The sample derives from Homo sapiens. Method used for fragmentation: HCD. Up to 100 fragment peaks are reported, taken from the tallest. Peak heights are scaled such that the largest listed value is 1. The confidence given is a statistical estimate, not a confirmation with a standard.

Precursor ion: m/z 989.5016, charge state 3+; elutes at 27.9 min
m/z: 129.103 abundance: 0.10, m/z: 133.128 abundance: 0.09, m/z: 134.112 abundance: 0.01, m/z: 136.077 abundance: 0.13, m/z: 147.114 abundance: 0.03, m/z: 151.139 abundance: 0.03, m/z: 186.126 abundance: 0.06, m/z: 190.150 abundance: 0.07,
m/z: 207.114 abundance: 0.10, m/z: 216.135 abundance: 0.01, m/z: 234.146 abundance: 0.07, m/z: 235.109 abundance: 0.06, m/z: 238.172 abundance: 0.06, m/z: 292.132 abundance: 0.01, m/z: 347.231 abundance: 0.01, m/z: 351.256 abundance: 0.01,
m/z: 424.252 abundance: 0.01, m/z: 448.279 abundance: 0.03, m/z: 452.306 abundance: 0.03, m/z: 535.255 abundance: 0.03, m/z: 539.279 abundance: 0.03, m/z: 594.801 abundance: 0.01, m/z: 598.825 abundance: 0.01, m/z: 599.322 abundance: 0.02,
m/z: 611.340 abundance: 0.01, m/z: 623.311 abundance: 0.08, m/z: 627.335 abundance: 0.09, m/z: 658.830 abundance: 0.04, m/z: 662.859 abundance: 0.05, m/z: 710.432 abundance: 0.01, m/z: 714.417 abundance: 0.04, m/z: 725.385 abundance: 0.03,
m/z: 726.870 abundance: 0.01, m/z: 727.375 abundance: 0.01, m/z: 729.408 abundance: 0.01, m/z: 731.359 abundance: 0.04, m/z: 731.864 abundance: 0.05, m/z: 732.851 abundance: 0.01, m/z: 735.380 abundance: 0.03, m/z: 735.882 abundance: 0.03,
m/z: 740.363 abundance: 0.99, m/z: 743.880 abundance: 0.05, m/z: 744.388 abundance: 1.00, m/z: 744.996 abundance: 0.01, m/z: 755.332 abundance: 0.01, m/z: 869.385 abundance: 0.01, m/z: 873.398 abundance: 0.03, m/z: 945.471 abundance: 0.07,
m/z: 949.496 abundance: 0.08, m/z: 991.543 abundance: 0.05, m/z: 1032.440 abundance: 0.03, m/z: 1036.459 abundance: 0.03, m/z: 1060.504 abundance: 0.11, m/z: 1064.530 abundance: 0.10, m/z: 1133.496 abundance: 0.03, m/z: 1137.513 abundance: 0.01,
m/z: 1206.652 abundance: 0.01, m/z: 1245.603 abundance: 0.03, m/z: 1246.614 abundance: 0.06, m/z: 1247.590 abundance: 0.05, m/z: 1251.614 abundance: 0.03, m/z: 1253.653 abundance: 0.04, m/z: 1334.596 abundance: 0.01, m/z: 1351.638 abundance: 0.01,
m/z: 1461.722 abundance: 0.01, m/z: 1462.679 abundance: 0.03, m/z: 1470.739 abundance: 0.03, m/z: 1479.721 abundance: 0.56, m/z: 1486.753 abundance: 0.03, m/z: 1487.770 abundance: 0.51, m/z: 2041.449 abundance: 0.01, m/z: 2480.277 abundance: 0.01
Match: [Acetyl]-RC[Carbamidomethyl]IESLIAVFQKYAGKDGYNYTLSK, highly likely
Formula: C134H208N34O40S; Calculated mass: 2965.5008 Da; Intensity explained: 48%; Species: Homo sapiens; Stretches of unproven order: R1-K12, G18-Y19
Marked peaks:
y(1) 147.114
y(2) 234.146
y(3) 347.231
y(4) 448.279
y(5) 611.340
y(6) 725.385
y(8) 945.471
y(9) 1060.504
y(10)²⁺ 594.801
y(11)²⁺ 623.311
y(12)²⁺ 658.830
y(13) 1479.721
y(13)²⁺ 740.363
y(1)-H2O 129.103
y(2)-H2O 216.135
y(13)-NH3 1462.679
y(13)-H2O²⁺ 731.359
b(21)-NH3²⁺ 1251.614
int. GK 186.126
int. YA-CO 207.114
int. YA 235.109
int. YAG 292.132
imm(Y) 136.077
y(13)-H2O²⁺ iso1 731.864